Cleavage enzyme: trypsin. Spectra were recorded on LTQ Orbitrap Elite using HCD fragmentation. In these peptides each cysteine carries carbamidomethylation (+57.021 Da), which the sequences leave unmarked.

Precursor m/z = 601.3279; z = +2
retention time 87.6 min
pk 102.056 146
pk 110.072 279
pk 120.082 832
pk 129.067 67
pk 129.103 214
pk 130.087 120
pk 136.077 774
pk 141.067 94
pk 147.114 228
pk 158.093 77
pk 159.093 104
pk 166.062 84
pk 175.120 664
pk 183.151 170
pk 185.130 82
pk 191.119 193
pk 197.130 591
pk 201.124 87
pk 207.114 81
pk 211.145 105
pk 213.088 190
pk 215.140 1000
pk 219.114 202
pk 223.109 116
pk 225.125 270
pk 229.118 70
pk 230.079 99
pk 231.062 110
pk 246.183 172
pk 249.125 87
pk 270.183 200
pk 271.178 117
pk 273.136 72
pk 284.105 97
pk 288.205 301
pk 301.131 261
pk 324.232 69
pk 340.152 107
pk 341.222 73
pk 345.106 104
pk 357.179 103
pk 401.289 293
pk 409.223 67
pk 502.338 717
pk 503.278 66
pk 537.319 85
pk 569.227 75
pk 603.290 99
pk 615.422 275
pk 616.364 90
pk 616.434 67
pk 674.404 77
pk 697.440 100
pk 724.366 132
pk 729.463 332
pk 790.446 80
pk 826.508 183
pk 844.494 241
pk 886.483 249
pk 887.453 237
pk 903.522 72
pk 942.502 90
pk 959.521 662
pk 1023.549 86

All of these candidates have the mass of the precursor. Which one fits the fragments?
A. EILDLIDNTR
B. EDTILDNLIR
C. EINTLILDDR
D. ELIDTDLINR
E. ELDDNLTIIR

E

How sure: 0.99
Fragment assignments: 102.056 = a1 | 158.093 = y1-NH3 | 175.120 = y1 | 201.124 = int(LD-CO) | 215.140 = a2 | 225.125 = b2-H2O | 229.118 = int(LD) | 230.079 = int(DN) | 231.062 = int(DD) | 271.178 = y2-NH3 | 288.205 = y2 | 340.152 = b3-H2O | 345.106 = int(DDN) | 401.289 = y3 | 502.338 = y4 | 569.227 = b5-H2O | 615.422 = y5 | 729.463 = y6 | 844.494 = y7 | 942.502 = y8-NH3 | 959.521 = y8